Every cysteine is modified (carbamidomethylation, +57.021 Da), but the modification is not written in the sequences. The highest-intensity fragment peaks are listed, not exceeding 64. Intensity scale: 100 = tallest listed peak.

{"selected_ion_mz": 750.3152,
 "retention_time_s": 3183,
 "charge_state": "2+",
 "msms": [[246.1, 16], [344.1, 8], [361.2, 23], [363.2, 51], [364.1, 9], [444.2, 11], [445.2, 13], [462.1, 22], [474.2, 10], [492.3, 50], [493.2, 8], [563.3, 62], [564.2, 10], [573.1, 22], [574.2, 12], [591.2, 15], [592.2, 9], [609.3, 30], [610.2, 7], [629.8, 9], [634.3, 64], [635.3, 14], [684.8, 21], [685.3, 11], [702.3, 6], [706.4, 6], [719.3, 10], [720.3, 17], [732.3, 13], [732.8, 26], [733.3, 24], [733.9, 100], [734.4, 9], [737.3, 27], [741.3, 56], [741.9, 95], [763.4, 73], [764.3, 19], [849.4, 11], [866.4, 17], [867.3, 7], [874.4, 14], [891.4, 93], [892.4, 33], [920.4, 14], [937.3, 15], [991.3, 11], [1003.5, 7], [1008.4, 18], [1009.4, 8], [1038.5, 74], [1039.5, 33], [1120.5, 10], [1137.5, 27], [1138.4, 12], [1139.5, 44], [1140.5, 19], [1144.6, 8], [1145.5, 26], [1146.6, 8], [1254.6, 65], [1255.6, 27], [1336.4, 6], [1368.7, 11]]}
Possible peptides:
1. MNDTFQEAAESEK: very high
Precursor mass error: -5.8 ppm
Intensity explained: 76%
Bond coverage: 10 of 12
From protein: Uncharacterized protein (AB1Y20_022712, A0AB34JH07)
Residues: 111-123
Protein's organism: Prymnesium parvum
Residues whose order the peaks leave open: S11-K13
Explained peaks:
y(3)	363.2
y(4)	492.3
y(5)	563.3
y(6)	634.3
y(7)	763.4
y(8)	891.4
y(9)	1038.5
y(10)	1139.5
y(11)	1254.6
y(12)	1368.7
y(12) 2+	684.8
b(2)	246.1
b(3)	361.2
b(4)	462.1
b(5)	609.3
b(6)	737.3
b(7)	866.4
b(8)	937.3
b(9)	1008.4
b(10)	1137.5
y(4)-H2O	474.2
y(8)-NH3	874.4
b(3)-NH3	344.1
b(4)-H2O	444.2
b(4)-NH3	445.2
b(5)-H2O	591.2
b(6)-H2O	719.3
b(6)-NH3	720.3
b(7)-NH3	849.4
b(8)-NH3	920.4
b(9)-NH3	991.3
b(10)-NH3	1120.5
b(12)-NH3	1336.4
prec-H2O 2+	741.3
y(3) 13C	364.1
y(4) 13C	493.2
y(5) 13C	564.2
b(5) 13C	610.2
y(6) 13C	635.3
y(7) 13C	764.3
b(7) 13C	867.3
y(8) 13C	892.4
b(9) 13C	1009.4
y(9) 13C	1039.5
b(10) 13C	1138.4
y(10) 13C	1140.5
y(11) 13C	1255.6

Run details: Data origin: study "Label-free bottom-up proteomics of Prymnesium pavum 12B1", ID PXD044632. The sample under study is from Prymnesium parvum. Conditions of this sample: strain: 12B1; material: lyophilized cell pellet; extract: tryptic peptides (urea/SDS lysate). Protein digestion was performed with trypsin. Note that the data were acquired on Orbitrap Fusion with CID fragmentation. MS2 resolution: low (0.5 m/z tolerance).